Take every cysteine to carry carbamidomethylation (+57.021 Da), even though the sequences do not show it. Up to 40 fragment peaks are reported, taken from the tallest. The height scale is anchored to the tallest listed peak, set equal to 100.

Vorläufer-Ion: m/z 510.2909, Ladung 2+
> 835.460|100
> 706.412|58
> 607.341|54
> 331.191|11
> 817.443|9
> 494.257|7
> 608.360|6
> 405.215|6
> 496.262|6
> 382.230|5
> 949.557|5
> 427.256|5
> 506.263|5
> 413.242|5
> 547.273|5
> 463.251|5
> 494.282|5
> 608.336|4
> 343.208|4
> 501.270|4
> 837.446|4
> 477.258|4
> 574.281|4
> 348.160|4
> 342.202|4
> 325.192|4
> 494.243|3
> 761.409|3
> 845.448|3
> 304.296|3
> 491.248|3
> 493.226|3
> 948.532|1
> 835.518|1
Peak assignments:
331.191	y3
342.202	internal-LEV
413.242	b4
463.251	internal-VLYS
494.257	y4
607.341	y5
706.412	y6
817.443	y7-H2O
835.460	y7
948.532	y8
First choice: ALEVLYSPK (0.99)
Mods: none
Elemental formula: C48H78N10O14
Error: -2.6 ppm
Share of listed intensity explained: 72%
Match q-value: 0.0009
Precursor neutral mass: 1018.567 Da

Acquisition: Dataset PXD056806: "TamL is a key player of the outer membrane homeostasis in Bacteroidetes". Sample from Flavobacterium johnsoniae. Recorded for this sample: medium: CYE medium. Enzyme: trypsin. Run on timsTOF Pro.